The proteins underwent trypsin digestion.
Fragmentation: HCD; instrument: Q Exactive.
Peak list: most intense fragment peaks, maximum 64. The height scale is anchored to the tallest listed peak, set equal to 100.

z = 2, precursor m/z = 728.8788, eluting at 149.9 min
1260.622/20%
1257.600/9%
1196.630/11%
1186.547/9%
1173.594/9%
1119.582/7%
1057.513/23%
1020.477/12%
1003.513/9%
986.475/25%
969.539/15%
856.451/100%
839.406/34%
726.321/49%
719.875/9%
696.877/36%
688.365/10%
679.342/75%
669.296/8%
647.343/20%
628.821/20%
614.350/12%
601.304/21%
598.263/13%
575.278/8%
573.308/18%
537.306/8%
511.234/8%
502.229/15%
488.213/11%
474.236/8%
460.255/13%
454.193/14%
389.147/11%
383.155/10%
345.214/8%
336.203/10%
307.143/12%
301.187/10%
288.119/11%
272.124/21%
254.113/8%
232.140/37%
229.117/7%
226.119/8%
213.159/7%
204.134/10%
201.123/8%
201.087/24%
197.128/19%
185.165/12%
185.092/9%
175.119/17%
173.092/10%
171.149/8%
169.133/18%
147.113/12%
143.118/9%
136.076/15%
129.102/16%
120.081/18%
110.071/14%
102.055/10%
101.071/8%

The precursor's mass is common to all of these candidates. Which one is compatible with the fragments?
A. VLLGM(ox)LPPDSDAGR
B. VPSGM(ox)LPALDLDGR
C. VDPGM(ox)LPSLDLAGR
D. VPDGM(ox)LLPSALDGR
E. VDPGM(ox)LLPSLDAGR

B, namely VPSGM(ox)LPALDLDGR. Matches among the b and y ions: 4 for A, 13 for B, 4 for C, 7 for D and 4 for E.

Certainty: 99%
Fragment annotation: 856.451 -> y8 | 679.342 -> y13^2+ | 232.140 -> y2 | 696.877 -> parent-CH4SO^2+ | 601.304 -> b6 | 647.343 -> y13-CH4SO^2+ | 1260.622 -> y12 | 197.128 -> b2 | 169.133 -> a2 | 573.308 -> a6 | 175.119 -> y1 | 969.539 -> y9 | 502.229 -> internal PSGM(ox)L | 460.255 -> y4 | 488.213 -> b5 | 389.147 -> internal PSGM(ox) | 1196.630 -> y12-CH4SO | 688.365 -> y6 | 1173.594 -> y11 | 719.875 -> parent-H2O^2+ | 575.278 -> y5 | 537.306 -> b6-CH4SO